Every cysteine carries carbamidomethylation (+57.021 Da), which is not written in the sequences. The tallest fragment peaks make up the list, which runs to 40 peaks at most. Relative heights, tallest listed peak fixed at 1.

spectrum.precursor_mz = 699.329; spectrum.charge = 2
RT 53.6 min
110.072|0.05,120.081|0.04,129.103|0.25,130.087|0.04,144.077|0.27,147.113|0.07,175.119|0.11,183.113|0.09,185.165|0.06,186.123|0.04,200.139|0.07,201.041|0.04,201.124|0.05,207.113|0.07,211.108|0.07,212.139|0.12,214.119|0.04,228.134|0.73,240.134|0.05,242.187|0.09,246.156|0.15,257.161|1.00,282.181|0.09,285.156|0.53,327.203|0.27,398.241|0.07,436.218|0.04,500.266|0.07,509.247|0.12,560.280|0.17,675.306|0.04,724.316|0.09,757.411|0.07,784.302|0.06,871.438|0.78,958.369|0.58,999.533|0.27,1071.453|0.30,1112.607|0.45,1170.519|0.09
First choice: LNVISSCDYNGR
Estimated confidence: very strong, 99%
Bond coverage: 6 of 11 | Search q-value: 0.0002 | Protein match: PH domain-containing protein (GEV33_004640, A0A8J6HR49) | Protein's organism: Tenebrio molitor | Precursor neutral mass: 1396.643 Da
Marked peaks:
110.072|0.05 "unknown",120.081|0.04 "unknown",129.103|0.25 "unknown",130.087|0.04 "unknown",144.077|0.27 "unknown",147.113|0.07 "unknown",175.119|0.11 "y1",183.113|0.09 "unknown",185.165|0.06 "unknown",186.123|0.04 "unknown",200.139|0.07 "a2",201.041|0.04 "unknown",201.124|0.05 "unknown",207.113|0.07 "unknown",211.108|0.07 "b2-NH3",212.139|0.12 "unknown",214.119|0.04 "unknown",228.134|0.73 "b2",240.134|0.05 "unknown",242.187|0.09 "unknown",246.156|0.15 "unknown",257.161|1.00 "unknown",282.181|0.09 "unknown",285.156|0.53 "unknown",327.203|0.27 "b3",398.241|0.07 "unknown",436.218|0.04 "unknown",500.266|0.07 "unknown",509.247|0.12 "y4",560.280|0.17 "unknown",675.306|0.04 "unknown",724.316|0.09 "unknown",757.411|0.07 "unknown",784.302|0.06 "y6",871.438|0.78 "unknown",958.369|0.58 "y8",999.533|0.27 "unknown",1071.453|0.30 "y9",1112.607|0.45 "unknown",1170.519|0.09 "y10"

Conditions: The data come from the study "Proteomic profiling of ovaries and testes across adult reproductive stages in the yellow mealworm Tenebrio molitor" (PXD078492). The sample was taken from Tenebrio molitor. Proteins were subjected to digestion with trypsin. Recorded with HCD fragmentation (instrument: Q Exactive HF).